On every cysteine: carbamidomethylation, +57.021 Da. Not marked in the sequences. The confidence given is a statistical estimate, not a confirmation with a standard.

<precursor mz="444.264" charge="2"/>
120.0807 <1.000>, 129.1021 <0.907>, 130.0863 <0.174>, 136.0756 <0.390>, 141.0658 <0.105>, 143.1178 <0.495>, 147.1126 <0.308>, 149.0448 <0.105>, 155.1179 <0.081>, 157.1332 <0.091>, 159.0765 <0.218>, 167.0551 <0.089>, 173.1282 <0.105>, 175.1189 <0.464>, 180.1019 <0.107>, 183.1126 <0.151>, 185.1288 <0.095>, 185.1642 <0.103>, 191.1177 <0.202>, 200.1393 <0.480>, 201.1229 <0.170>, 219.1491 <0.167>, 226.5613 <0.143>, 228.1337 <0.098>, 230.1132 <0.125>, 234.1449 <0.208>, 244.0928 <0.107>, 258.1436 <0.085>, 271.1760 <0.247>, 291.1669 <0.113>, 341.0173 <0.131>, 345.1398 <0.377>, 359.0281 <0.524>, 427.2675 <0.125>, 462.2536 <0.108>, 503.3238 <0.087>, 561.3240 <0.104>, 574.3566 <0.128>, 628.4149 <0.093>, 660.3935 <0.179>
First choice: NIVVLDSK
ID confidence: 98%
PTMs: none
Elemental formula: C39H70N10O13
Explained intensity: 29%
Protein match: EDD domain protein, DegV family (Ferpe_0892, H9UBW1)
Protein's organism: Fervidobacterium pennivorans
Precursor neutral mass: 886.513 Da
Peak annotations: y1 +K at 147.1126 | y2 +S at 234.1449 | y4 +LD at 462.2536 | y5 +V at 561.3240 | y6 +V at 660.3935 | b2 +NI at 228.1337 | y1-H2O at 129.1021 | y1-NH3 at 130.0863 | a2 at 200.1393

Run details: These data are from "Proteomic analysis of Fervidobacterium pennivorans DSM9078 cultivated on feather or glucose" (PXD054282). The sample comes from Fervidobacterium pennivorans DSM 9078. Protease for the digest: trypsin. MS/MS acquired on Orbitrap Exploris 480.